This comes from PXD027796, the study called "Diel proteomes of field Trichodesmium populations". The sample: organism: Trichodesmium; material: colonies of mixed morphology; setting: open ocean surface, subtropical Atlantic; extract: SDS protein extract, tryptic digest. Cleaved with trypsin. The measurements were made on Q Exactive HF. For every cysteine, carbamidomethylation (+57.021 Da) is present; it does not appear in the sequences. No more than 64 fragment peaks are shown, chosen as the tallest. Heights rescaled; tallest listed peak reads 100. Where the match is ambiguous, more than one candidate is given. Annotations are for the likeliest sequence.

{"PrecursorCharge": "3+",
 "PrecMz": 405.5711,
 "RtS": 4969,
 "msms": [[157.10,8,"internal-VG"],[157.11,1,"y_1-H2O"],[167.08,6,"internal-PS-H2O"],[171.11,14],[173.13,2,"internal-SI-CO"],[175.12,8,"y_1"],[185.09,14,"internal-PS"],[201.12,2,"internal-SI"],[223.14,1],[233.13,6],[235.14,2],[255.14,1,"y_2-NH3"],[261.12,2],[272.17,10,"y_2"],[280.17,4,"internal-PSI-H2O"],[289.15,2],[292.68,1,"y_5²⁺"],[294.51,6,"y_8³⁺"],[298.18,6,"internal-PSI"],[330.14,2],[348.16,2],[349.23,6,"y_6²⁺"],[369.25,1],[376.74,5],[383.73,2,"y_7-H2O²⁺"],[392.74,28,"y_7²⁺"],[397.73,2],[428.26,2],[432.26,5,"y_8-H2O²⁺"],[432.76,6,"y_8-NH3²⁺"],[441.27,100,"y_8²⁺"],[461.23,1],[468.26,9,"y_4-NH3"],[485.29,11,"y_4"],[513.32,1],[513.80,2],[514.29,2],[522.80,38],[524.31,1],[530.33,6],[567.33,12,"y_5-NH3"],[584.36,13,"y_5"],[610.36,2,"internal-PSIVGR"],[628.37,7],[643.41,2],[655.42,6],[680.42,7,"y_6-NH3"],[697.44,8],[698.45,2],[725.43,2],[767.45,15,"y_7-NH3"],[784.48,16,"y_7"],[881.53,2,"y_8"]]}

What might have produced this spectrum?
{"SVFPSIVGRPR": "99%"}